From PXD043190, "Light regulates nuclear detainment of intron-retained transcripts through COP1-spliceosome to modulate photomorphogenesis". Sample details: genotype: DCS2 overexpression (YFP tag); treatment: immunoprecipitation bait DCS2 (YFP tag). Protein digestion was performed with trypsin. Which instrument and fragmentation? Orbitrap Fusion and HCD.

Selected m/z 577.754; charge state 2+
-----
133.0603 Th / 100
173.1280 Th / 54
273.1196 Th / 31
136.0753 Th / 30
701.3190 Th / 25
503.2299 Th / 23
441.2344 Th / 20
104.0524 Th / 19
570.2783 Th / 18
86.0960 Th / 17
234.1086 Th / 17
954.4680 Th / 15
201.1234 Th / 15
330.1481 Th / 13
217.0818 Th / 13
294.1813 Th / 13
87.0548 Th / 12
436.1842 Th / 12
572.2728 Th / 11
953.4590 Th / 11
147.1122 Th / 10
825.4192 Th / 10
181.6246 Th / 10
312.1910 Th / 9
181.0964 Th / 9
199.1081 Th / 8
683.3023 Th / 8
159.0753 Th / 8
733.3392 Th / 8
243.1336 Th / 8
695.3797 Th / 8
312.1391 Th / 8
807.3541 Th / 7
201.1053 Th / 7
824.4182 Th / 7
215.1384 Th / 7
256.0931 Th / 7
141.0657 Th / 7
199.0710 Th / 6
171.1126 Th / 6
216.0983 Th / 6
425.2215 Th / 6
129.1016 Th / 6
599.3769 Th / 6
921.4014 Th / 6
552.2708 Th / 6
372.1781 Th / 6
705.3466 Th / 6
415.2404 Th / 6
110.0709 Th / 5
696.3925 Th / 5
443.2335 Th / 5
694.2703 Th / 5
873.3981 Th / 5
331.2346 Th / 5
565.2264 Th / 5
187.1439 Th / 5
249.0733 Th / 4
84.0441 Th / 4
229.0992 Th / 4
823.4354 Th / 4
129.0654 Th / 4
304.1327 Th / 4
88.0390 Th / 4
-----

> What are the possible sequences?
MPTLEEYGTN 99%

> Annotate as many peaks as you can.
84.0441: immonium E-H2O; 86.0960: immonium L/I; 87.0548: immonium N; 104.0524: immonium M; 133.0603: y1; 136.0753: immonium Y; 141.0657: int GT-H2O; 159.0753: int GT; 171.1126: int PT-CO; 181.0964: int PT-H2O; 187.1439: int TL-CO; 199.1081: int PT; 201.1053: a2; 215.1384: int TL; 216.0983: y2-H2O; 217.0818: y2-NH3; 229.0992: b2; 234.1086: y2; 243.1336: int LE; 273.1196: y3-H2O; 294.1813: int PTL-H2O; 312.1391: b3-H2O; 312.1910: int PTL; 330.1481: b3; 372.1781: int LEE; 415.2404: a4; 425.2215: b4-H2O; 436.1842: y4-H2O; 441.2344: int PTLE; 443.2335: b4; 565.2264: y5-H2O; 570.2783: int PTLEE; 572.2728: b5; 683.3023: b6-H2O; 694.2703: y6-H2O; 701.3190: b6; 733.3392: int PTLEEY; 807.3541: y7-H2O; 921.4014: b8

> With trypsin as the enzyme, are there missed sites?
Missed cleavages: none.

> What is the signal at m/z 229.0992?
The ion observed at m/z 229.0992 is b2. It represents the first 2 residues (MP), charge 1+.

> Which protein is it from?
Chaperone protein ClpC1, chloroplastic (CLPC1, Q9FI56), residues 254 to 263; number of other genes with the same peptide: 4.

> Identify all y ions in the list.
y1 and y2.